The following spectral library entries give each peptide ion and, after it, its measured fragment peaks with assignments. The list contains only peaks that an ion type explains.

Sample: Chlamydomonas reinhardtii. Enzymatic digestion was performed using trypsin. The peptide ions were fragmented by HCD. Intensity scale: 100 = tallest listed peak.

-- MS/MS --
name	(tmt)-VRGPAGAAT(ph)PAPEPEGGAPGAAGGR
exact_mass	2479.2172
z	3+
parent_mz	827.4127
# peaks
(158.092 4)(y1-NH3) (175.119 7)(y1) (199.107 22)(internal PE-CO) (226.118 4)(internal GPA) (227.102 19)(internal PE)
(230.169 10)(cleaved tag) (284.123 4)(internal PEG) (297.154 2)(internal PAGA) (412.182 4)(internal PEGGA) (419.757 6)(b7++)
(455.274 9)(b8++) (485.339 5)(b2) (488.256 2)(y6) (496.794 100)(b9-H3PO4++) (498.746 19)(y12++)
(545.320 26)(b10-H3PO4++) (568.283 5)(y7-NH3) (580.838 19)(b11-H3PO4++) (585.309 39)(y7) (602.787 4)(y14-H2O++)
(656.347 5)(y8) (693.884 10)(b13-H3PO4++) (713.368 5)(y9) (750.445 5)(b6-NH3) (770.387 36)(y10)
(810.514 5)(a7) (821.480 4)(b7-NH3) (838.508 5)(b7) (881.546 8)(a8) (899.425 11)(y11)
(909.547 5)(b8) (992.581 31)(b9-H3PO4) (996.482 60)(y12) (1107.517 6)(y13-H2O) (1125.525 5)(y13)
(1160.668 12)(b11-H3PO4) (1222.578 35)(y14) (1293.610 5)(y15) (1390.674 14)(y16)
Confidence: confident